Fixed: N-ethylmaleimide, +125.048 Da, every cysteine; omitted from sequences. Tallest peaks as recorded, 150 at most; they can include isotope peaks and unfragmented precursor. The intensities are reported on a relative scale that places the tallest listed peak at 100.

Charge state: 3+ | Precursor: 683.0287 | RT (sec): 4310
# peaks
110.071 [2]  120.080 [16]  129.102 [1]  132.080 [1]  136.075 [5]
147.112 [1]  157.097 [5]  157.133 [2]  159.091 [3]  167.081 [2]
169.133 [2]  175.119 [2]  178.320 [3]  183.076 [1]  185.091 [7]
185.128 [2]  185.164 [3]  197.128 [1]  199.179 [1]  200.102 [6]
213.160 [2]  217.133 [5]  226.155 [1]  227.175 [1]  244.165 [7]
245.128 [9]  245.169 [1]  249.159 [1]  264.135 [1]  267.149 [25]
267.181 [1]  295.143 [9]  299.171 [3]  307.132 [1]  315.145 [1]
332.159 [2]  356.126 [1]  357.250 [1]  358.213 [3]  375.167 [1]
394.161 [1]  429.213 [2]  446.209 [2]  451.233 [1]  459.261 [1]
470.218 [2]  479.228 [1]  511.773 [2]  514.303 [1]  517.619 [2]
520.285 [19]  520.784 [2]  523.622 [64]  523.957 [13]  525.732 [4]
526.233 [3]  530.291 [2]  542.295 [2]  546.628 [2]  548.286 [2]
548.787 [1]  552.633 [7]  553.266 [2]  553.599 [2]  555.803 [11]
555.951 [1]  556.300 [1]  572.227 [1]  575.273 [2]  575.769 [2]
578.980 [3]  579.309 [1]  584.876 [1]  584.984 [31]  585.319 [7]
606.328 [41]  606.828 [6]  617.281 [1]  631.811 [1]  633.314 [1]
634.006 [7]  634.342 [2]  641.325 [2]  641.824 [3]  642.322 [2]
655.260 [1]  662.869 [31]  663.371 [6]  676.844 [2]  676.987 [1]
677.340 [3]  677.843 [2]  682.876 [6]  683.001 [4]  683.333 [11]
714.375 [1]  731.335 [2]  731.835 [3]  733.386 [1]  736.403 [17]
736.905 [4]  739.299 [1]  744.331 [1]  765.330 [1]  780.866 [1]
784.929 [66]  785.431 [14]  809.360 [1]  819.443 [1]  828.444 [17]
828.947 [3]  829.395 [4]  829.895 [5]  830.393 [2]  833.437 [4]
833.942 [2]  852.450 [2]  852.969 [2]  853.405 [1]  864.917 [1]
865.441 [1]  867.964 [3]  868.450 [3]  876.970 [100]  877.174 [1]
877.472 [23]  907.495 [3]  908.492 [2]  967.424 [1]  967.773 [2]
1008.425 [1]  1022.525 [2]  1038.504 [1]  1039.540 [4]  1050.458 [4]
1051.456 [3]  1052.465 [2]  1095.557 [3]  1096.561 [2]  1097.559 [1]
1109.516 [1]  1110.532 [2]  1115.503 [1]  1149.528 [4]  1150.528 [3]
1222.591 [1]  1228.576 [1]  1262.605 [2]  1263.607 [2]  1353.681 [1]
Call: FFPSPFITAPPTASAPSRR
Probability: 99%
Lower-ranked matches: none in contention
Modified residues: none | Chemical formula: C96H143N25O25 | Calculated monoisotopic mass: 2046.0687 Da | Matched intensity: 63%
Marked peaks: 175.119 [y1 +R], 520.285 [y10++], 555.803 [y11++ +A], 606.328 [y12++ +T], 662.869 [y13++ +I], 736.403 [y14++ +F], 784.929 [y15++ +P], 828.444 [y16++ +S], 552.633 [y16+++], 876.970 [y17++ +P], 584.984 [y17+++], 634.006 [y18+++ +F], 295.143 [b2 +FF], 479.228 [b4 +PS], 511.773 [y10-NH3++], 819.443 [y16-H2O++], 867.964 [y17-H2O++], 868.450 [y17-NH3++], 267.149 [a2], 451.233 [a4], 157.097 [int. PS-CO], 167.081 [int. PS-H2O], 185.091 [int. PS], 217.133 [int. FP-CO], 245.128 [int. FP], 332.159 [int. FPS], 358.213 [int. PFI], 429.213 [int. FPSP], 459.261 [int. PFIT], 542.295 [int. PSPFI], 120.080 [imm F], 520.784 [y10++ M+1], 585.319 [y17+++ M+1], 606.828 [y12++ M+1], 634.342 [y18+++ M+1], 663.371 [y13++ M+1], 736.905 [y14++ M+1], 785.431 [y15++ M+1], 828.947 [y16++ M+1], 877.472 [y17++ M+1]

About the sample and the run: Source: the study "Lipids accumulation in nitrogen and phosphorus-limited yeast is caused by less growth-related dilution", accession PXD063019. Organisms in this study: Yarrowia lipolytica and Rhodotorula toruloides. Experimental condition: strain: IFO0880; material: cells; method: label-free data-dependent acquisition, Orbitrap Fusion Lumos. Digestion of the proteins employed trypsin. Method used for fragmentation: HCD.